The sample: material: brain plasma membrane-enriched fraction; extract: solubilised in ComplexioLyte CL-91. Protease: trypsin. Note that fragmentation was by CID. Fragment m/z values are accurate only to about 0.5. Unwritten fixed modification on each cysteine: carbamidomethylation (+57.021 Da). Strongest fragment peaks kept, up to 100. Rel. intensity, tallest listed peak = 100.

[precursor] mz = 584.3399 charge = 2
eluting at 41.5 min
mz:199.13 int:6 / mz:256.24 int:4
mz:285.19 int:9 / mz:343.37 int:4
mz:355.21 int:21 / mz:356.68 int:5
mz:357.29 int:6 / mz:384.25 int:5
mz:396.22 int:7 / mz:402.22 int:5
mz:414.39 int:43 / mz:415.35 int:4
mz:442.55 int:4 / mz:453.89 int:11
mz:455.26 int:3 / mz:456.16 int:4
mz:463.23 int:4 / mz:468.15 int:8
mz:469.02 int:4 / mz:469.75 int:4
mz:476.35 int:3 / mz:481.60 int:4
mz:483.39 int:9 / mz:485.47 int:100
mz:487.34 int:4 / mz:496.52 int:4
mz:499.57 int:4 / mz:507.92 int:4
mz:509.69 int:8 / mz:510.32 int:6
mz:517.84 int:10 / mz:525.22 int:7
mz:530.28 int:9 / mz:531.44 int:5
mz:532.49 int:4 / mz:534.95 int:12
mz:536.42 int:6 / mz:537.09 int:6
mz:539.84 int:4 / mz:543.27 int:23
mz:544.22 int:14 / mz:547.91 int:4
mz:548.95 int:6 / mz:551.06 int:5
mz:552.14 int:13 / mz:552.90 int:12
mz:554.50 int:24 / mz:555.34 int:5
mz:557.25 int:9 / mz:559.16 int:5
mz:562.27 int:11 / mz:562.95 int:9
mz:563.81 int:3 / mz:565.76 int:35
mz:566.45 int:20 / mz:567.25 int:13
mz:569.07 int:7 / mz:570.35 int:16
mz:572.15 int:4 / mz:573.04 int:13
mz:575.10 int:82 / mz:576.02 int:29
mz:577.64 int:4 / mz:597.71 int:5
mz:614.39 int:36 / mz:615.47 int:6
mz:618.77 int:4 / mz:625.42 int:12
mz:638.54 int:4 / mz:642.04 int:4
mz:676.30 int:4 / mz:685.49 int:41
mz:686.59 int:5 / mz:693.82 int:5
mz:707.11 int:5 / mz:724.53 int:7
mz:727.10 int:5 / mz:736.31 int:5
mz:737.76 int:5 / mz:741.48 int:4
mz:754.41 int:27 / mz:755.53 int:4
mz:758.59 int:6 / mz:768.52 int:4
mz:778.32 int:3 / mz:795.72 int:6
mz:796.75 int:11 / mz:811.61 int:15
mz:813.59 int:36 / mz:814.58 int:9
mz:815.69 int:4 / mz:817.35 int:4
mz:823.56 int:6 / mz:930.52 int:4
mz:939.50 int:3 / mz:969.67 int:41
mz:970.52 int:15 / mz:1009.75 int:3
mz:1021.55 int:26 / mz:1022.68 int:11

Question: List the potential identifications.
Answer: VVK(fo)QAAEGPLK [fairly high]

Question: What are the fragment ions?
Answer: {"y(9)++": 485.47, "p-H2O++": 575.10, "y(4)": 414.39, "y(7)": 685.49, "y(9)": 969.67, "y(8)": 813.59, "y(6)": 614.39, "b(7)": 754.41, "b(10)": 1021.55, "b(5)": 554.50, "y(5)": 543.27, "b(3)": 355.21, "b(8)": 811.61, "y(9) iso1": 970.52, "y(10)++": 534.95, "b(6)": 625.42, "b(10) iso1": 1022.68, "b(4)": 483.39, "y(8) iso1": 814.58, "b(5)-H2O": 536.42, "y(6) iso1": 615.47, "b(2)": 199.13, "y(3)": 357.29, "b(5) iso1": 555.34, "y(7) iso1": 686.59, "b(7) iso1": 755.53, "y(4) iso1": 415.35}

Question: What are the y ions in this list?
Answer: y3, y4, y5, y6, y7, y8, y9 and y10.